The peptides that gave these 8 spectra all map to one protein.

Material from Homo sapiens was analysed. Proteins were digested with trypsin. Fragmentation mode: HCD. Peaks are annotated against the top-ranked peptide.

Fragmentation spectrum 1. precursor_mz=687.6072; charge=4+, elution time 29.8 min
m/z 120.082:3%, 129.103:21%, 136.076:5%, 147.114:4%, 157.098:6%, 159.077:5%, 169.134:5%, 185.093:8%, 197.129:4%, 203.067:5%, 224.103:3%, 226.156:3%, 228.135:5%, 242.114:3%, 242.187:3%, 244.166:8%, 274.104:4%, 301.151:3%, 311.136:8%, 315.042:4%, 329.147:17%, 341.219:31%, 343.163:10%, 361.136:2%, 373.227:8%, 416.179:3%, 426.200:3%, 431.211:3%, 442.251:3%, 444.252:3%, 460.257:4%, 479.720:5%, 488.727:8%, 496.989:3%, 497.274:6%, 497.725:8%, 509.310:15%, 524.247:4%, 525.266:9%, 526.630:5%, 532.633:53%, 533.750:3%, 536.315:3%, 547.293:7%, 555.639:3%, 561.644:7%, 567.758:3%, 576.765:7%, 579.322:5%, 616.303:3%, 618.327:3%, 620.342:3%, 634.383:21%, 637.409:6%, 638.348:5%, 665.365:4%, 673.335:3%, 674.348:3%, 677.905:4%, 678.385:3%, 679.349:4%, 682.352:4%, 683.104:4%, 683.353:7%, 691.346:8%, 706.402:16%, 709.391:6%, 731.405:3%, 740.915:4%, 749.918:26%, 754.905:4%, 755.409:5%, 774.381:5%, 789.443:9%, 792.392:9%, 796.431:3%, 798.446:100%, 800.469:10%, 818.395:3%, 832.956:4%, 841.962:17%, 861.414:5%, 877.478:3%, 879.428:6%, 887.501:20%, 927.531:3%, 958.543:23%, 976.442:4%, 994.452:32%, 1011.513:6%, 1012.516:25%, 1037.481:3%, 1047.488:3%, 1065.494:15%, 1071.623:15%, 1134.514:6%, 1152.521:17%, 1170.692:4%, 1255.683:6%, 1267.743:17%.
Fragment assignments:
y1-H2O: 129.10
Y immonium: 136.08
y1: 147.11
internal-SP-CO: 157.10
internal-GT: 159.08
internal-PV-CO: 169.13
internal-SP: 185.09
internal-PV: 197.13
internal-SD: 203.07
internal-PSG-H2O: 224.10
y2-H2O: 226.16
internal-PSG: 242.11
b2: 242.19
y2: 244.17
internal-SDA: 274.10
internal-SPSG: 329.15
y3: 341.22
internal-ASPS: 343.16
internal-GTSD: 361.14
b3: 373.23
internal-PSGSP: 426.20
b9-H2O²⁺: 431.21
b4-H2O: 442.25
y8²⁺: 444.25
b4: 460.26
b10-H2O²⁺: 488.73
y5: 509.31
b11-H2O²⁺: 524.25
internal-PSGSPV: 525.27
y16³⁺: 532.63
y10²⁺: 536.32
b5: 547.29
y17³⁺: 561.64
b12-H2O²⁺: 567.76
b12²⁺: 576.77
y6: 637.41
b7-H2O: 673.34
p-H2O⁴⁺: 683.10
p-NH3⁴⁺: 683.35
b7: 691.35
y14²⁺: 706.40
y15-H2O²⁺: 740.92
y15²⁺: 749.92
b8-H2O: 774.38
y16-H2O²⁺: 789.44
b8: 792.39
y16²⁺: 798.45
y7: 800.47
y17-H2O²⁺: 832.96
y17²⁺: 841.96
b9-H2O: 861.41
y18²⁺: 877.48
b9: 879.43
y8: 887.50
y9: 958.54
b10-H2O: 976.44
b10: 994.45
b11-H2O: 1047.49
b11: 1065.49
y10: 1071.62
b12-H2O: 1134.51
b12: 1152.52
y11: 1170.69
y12: 1267.74
Peptide: KLMSSSGTSDASPSGSPVLASYKPAPPK (confident)

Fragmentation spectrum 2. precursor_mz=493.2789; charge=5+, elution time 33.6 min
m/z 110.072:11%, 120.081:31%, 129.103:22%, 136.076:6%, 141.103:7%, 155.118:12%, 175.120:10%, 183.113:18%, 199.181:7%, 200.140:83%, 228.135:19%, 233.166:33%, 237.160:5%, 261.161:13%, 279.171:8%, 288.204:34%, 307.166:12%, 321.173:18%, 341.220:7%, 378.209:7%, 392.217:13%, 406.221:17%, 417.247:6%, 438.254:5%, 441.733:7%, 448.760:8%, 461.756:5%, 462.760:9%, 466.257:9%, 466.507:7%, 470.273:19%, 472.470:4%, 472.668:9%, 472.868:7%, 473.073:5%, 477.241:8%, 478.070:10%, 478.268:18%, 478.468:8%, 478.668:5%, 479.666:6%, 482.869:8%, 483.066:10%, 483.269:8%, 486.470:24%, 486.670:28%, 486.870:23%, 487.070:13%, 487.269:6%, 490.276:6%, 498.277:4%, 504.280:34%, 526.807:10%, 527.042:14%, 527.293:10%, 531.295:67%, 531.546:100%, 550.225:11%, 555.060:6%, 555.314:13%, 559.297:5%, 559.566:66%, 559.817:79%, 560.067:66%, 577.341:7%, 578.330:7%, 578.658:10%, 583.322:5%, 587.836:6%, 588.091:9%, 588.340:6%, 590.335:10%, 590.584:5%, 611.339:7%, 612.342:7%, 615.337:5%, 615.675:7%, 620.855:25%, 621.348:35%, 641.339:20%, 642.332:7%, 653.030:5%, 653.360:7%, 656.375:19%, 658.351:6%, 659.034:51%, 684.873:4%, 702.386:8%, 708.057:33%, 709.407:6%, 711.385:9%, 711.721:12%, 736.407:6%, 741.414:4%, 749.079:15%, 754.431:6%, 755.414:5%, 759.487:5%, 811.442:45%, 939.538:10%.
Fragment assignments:
H immonium: 110.07
F immonium: 120.08
y1: 175.12
a2: 200.14
b2: 228.14
y2: 288.20
y5²⁺: 321.17
b3: 341.22
y7²⁺: 406.22
y3: 417.25
y8-NH3²⁺: 461.76
y8²⁺: 470.27
y4: 504.28
internal-LQRE: 527.29
y10²⁺: 577.34
y15³⁺: 578.66
y11-NH3²⁺: 612.34
y11²⁺: 620.86
y5: 641.34
y12²⁺: 656.38
y17³⁺: 659.03
y18³⁺: 708.06
y6-H2O: 736.41
y7: 811.44
y8: 939.54
Peptide: NLLFLQREHASTLKGLHSEIR (confident)

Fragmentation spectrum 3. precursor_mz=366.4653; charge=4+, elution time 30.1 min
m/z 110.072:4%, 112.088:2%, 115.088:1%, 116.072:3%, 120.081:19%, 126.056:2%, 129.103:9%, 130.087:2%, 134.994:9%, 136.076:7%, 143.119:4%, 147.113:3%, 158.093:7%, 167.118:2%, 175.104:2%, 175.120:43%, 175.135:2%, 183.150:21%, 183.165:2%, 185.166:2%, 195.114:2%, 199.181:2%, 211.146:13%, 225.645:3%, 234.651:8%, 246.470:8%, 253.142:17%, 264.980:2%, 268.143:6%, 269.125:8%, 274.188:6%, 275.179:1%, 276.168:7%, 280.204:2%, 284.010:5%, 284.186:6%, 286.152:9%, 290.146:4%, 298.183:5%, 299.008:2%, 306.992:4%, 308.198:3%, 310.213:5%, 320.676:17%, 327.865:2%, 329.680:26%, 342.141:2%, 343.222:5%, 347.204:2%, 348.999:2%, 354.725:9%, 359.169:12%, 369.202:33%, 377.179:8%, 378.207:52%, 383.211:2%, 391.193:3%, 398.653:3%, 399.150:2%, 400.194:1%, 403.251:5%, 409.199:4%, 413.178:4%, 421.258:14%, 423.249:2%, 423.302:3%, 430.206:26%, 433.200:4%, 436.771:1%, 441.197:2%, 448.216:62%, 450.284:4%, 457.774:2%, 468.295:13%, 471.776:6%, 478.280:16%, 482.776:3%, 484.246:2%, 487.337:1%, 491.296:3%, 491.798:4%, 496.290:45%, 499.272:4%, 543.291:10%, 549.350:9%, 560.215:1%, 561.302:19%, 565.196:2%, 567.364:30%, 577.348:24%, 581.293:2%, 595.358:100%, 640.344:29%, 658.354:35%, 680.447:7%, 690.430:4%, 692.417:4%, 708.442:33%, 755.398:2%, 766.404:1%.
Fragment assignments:
R-NH3 immonium: 112.09
y1-NH3: 158.09
internal-PP-CO: 167.12
y1: 175.12
internal-PL-CO: 183.15
internal-PP: 195.11
internal-PL: 211.15
b2-H2O: 268.14
b2-NH3: 269.13
b2: 286.15
y2: 290.15
b5²⁺: 298.18
internal-IPP: 308.20
internal-PLV: 310.21
y6-H2O²⁺: 320.68
y6²⁺: 329.68
b6²⁺: 354.73
y3-H2O: 359.17
y7-H2O²⁺: 369.20
y3: 377.18
y7²⁺: 378.21
b7²⁺: 403.25
y4-H2O: 430.21
y4: 448.22
a4: 468.30
b4-H2O: 478.28
b4: 496.29
y5-H2O: 543.29
y5: 561.30
a5: 567.36
b5-H2O: 577.35
internal-PPIASD: 581.29
b5: 595.36
y6-H2O: 640.34
y6: 658.35
a6: 680.45
b6-H2O: 690.43
b6: 708.44
Peptide: ERPLVIPPIASDR (confident)

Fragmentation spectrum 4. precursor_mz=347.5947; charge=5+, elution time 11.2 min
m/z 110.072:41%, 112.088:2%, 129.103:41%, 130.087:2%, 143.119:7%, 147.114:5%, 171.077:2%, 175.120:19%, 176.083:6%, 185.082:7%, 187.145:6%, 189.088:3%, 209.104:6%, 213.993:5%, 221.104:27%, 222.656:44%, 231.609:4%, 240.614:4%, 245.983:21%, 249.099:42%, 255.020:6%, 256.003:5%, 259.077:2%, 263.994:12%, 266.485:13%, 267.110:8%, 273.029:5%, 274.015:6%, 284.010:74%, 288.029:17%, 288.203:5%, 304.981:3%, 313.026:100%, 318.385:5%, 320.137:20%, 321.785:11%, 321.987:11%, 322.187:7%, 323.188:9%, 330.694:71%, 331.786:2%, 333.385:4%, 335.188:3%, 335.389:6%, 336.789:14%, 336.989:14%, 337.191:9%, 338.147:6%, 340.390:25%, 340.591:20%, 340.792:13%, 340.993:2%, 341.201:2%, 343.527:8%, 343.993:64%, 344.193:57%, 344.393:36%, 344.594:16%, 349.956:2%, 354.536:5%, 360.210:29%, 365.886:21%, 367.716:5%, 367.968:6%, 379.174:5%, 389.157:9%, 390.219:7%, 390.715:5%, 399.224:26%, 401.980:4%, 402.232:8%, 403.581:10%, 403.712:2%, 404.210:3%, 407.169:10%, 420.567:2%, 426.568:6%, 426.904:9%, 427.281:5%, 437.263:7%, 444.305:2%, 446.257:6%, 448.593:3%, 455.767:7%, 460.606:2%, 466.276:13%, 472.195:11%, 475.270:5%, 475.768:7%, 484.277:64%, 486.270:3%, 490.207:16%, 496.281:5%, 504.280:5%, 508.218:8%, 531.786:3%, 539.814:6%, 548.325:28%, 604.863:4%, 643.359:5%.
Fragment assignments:
H immonium: 110.07
R-NH3 immonium: 112.09
internal-ST-H2O: 171.08
y1: 175.12
internal-ST: 189.09
internal-HA: 209.10
y3²⁺: 222.66
b2-H2O: 249.10
y6³⁺: 266.49
b2: 267.11
b3-H2O: 320.14
y14⁵⁺: 321.79
y14⁵⁺ isotope: 321.99
y14⁵⁺ 2nd isotope: 322.19
y8³⁺: 323.19
y5²⁺: 330.69
b3: 338.15
p-H2O⁵⁺: 343.99
p-NH3⁵⁺: 344.19
p-NH3⁵⁺ isotope: 344.39
p-NH3⁵⁺ 2nd isotope: 344.59
y9³⁺: 365.89
y6-H2O²⁺: 390.22
y6-NH3²⁺: 390.72
y6²⁺: 399.22
y10³⁺: 403.58
b8-H2O²⁺: 403.71
b4-H2O: 407.17
y3-NH3: 427.28
y11³⁺: 437.26
y3: 444.31
y7²⁺: 455.77
y12³⁺: 466.28
y8-H2O²⁺: 475.27
y8-NH3²⁺: 475.77
y8²⁺: 484.28
internal-SEIR: 486.27
b5-H2O: 508.22
y9-NH3²⁺: 539.81
y9²⁺: 548.33
y10²⁺: 604.86
y5-NH3: 643.36
Peptide: EHASTLKGLHSEIRR (confident)

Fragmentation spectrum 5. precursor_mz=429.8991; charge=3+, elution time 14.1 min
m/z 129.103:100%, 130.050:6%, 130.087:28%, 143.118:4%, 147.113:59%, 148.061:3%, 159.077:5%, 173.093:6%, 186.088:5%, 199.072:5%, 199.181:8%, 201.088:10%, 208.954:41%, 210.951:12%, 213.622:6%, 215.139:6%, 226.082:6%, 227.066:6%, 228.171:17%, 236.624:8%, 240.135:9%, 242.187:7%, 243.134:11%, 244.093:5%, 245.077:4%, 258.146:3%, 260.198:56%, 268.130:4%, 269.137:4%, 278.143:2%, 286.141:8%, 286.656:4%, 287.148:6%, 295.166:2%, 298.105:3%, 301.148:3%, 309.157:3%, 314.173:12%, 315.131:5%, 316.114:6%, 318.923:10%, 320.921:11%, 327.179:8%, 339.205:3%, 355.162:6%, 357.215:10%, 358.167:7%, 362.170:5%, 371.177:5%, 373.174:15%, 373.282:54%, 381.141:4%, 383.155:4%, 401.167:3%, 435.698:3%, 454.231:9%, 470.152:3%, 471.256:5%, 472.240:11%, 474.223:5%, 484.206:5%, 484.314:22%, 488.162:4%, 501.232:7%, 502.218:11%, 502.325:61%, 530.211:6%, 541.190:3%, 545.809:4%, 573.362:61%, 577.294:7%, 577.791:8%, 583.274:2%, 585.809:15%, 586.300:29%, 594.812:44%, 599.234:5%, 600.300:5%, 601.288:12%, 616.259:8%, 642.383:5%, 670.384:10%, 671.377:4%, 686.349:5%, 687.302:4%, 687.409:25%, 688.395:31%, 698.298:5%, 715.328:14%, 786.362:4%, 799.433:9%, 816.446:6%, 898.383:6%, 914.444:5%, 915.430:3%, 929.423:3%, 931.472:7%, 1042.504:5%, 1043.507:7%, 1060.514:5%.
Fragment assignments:
y1-H2O: 129.10
y1-NH3: 130.09
y1: 147.11
internal-AE-CO: 173.09
internal-NA: 186.09
internal-AE: 201.09
internal-EL-CO: 215.14
internal-EN-H2O: 226.08
internal-EN[Deamidated]-H2O: 227.07
b2: 228.17
b4²⁺: 236.62
internal-KE-H2O: 240.14
y2-H2O: 242.19
internal-EL: 243.13
internal-EN: 244.09
internal-EN[Deamidated]: 245.08
internal-KE: 258.15
y2: 260.20
b5²⁺: 301.15
internal-AEL: 314.17
internal-ENA: 315.13
b3-H2O: 339.21
internal-KEN[Deamidated]-H2O: 355.16
b3: 357.22
b6²⁺: 358.17
internal-KEN[Deamidated]: 373.17
y3: 373.28
b4-H2O: 454.23
b4: 472.24
y4-H2O: 484.31
internal-EN[Deamidated]EN: 488.16
internal-KEN[Deamidated]E: 502.22
y4: 502.33
y5: 573.36
b5-H2O: 583.27
y10-H2O²⁺: 585.81
y10-NH3²⁺: 586.30
y10²⁺: 594.81
b5: 601.29
y6-NH3: 670.38
y6: 687.41
b6-NH3: 698.30
b6: 715.33
b7: 786.36
y7-NH3: 799.43
y7: 816.45
b8-NH3: 898.38
y8-NH3: 914.44
y8: 931.47
y9-H2O: 1042.50
y9-H2O isotope: 1043.51
y9: 1060.51
Peptide: VKEN[Deamidated]ENAELLK (fairly confident)

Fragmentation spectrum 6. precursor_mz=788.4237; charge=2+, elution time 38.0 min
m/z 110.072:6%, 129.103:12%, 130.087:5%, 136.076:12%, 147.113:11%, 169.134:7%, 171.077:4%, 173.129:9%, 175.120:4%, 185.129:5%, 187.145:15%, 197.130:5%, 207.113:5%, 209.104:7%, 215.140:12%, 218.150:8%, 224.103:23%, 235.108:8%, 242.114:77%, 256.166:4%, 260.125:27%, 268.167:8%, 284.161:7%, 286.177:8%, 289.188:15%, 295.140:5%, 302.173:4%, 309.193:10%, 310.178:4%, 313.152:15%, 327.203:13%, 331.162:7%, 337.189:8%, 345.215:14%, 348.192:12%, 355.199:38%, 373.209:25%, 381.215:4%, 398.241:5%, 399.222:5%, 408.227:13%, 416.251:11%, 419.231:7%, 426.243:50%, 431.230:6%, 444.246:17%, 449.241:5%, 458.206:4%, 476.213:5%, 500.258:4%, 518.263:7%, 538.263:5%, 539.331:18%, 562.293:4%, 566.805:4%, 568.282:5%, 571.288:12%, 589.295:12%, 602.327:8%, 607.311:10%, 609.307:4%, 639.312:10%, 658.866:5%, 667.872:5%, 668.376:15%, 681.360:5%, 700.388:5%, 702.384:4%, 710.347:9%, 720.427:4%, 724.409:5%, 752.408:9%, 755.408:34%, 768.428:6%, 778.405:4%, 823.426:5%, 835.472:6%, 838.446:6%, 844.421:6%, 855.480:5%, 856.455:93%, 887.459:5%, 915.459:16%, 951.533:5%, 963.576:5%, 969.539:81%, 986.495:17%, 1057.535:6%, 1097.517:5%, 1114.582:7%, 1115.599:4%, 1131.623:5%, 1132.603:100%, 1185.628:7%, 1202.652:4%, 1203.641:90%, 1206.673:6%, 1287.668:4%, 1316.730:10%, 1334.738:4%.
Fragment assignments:
H immonium: 110.07
y1-H2O: 129.10
y1-NH3: 130.09
Y immonium: 136.08
y1: 147.11
internal-IA: 185.13
internal-TI-CO: 187.15
internal-TI-H2O: 197.13
internal-AY-CO: 207.11
internal-HA: 209.10
internal-TI: 215.14
y2: 218.15
internal-AY: 235.11
b3-H2O: 242.11
b3: 260.13
internal-TIA-H2O: 268.17
internal-STI-H2O: 284.16
internal-TIA: 286.18
y3: 289.19
internal-STI: 302.17
a4: 345.22
internal-IAY: 348.19
b4-H2O: 355.20
b4: 373.21
a5: 416.25
y4: 426.24
b5: 444.25
internal-TIAY: 449.24
y5: 539.33
y10²⁺: 566.81
b6-H2O: 589.30
y11²⁺: 602.33
b6: 607.31
y12²⁺: 658.87
y6: 668.38
y13-H2O²⁺: 700.39
b7-H2O: 702.38
y7: 755.41
y8-H2O: 838.45
y8: 856.46
y9-H2O: 951.53
y9: 969.54
y10-H2O: 1114.58
y10: 1132.60
y11-H2O: 1185.63
y11: 1203.64
b12: 1287.67
y12: 1316.73
Peptide: ASTIAYLTSQ[Deamidated]LHAAK (confident)

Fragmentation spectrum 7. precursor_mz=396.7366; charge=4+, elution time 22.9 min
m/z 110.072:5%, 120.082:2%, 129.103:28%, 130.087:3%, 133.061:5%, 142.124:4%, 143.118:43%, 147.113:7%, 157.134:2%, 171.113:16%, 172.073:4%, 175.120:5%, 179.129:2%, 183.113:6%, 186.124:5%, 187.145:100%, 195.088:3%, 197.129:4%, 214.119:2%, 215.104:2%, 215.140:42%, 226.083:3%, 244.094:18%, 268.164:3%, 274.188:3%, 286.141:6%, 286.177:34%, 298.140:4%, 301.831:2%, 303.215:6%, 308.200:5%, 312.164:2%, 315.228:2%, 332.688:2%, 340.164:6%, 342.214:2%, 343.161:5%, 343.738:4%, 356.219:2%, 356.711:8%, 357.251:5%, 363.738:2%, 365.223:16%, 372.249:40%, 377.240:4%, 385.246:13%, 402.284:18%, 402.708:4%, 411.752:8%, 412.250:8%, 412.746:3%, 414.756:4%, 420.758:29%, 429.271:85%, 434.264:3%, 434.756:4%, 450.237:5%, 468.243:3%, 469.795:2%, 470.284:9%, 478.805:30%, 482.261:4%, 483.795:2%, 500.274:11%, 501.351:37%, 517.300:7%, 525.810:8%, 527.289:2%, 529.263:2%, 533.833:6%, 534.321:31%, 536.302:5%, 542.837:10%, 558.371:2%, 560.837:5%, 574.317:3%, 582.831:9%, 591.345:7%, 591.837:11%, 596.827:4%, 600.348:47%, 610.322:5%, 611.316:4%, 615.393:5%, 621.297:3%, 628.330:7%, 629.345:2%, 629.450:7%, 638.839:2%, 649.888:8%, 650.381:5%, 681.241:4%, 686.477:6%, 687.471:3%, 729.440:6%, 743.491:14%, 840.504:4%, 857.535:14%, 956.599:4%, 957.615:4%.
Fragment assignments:
y1-H2O: 129.10
y1-NH3: 130.09
internal-AV-CO: 143.12
y1: 147.11
internal-AV: 171.11
internal-NG: 172.07
internal-GK: 186.12
a2: 187.15
b2-H2O: 197.13
internal-VN: 214.12
internal-VD: 215.10
b2: 215.14
internal-DQ: 244.09
b3-H2O: 268.16
internal-AVD: 286.14
b3: 286.18
y2: 303.22
y5²⁺: 315.23
internal-GGKV: 342.21
internal-VDQ: 343.16
y6²⁺: 343.74
a4: 357.25
y7-NH3²⁺: 363.74
y7²⁺: 372.25
b4: 385.25
y3: 402.28
y8-NH3²⁺: 420.76
y8²⁺: 429.27
y9²⁺: 478.81
b5-H2O: 482.26
b5: 500.27
y4: 501.35
y10-NH3²⁺: 534.32
y10²⁺: 542.84
y11-H2O²⁺: 591.35
y11²⁺: 600.35
b6-H2O: 610.32
b6: 628.33
y5: 629.45
y12²⁺: 649.89
y7: 743.49
y8-NH3: 840.50
y8: 857.54
y9: 956.60
Peptide: TLAVDQVNGGKVVRK (confident)

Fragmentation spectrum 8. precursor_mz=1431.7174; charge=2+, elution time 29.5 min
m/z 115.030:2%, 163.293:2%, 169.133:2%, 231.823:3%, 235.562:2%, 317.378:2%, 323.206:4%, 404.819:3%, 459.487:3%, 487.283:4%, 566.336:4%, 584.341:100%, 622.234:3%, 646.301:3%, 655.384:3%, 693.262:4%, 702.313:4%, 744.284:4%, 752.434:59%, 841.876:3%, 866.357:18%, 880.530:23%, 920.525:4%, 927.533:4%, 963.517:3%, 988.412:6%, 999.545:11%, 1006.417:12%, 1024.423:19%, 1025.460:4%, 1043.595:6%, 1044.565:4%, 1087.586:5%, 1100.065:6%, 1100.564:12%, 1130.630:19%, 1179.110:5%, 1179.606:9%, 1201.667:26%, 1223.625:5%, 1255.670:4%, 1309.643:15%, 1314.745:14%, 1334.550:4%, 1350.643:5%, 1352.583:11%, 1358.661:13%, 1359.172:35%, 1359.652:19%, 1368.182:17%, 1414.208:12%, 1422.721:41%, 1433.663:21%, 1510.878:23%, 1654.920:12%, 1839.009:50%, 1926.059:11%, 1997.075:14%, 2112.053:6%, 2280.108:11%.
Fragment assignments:
y4: 487.28
y5-H2O: 566.34
y5: 584.34
y6: 655.38
y7: 752.43
b9: 866.36
y8: 880.53
y19²⁺: 963.52
b11-H2O: 1006.42
b11: 1024.42
y9: 1043.60
y22²⁺: 1100.07
y22²⁺ isotope: 1100.56
y10: 1130.63
y24²⁺: 1179.11
y24²⁺ isotope: 1179.61
y11: 1201.67
y27²⁺: 1309.64
y12: 1314.75
b15-H2O: 1334.55
b15: 1352.58
b28²⁺: 1358.66
b28²⁺ isotope: 1359.17
p-H2O²⁺: 1422.72
y14: 1510.88
y16: 1654.92
y18: 1839.01
y19: 1926.06
y20: 1997.08
Peptide: LMSSSGTSDASPSGSPVLASYKPAPPKDK (confident)

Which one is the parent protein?
Coiled-coil domain-containing protein 92 (CCDC92, Q53HC0).

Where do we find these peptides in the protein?
NLLFLQREHASTLKGLHSEIR (33-53), EHASTLKGLHSEIRR (40-54), VKENENAELLK (97-107), ASTIAYLTSQLHAAK (152-166), KLMSSSGTSDASPSGSPVLASYKPAPPK (168-195), LMSSSGTSDASPSGSPVLASYKPAPPKDK (169-197), ERPLVIPPIASDR (260-272), TLAVDQVNGGKVVRK (309-323).

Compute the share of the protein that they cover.
In residues: 106 of 331, or 32%.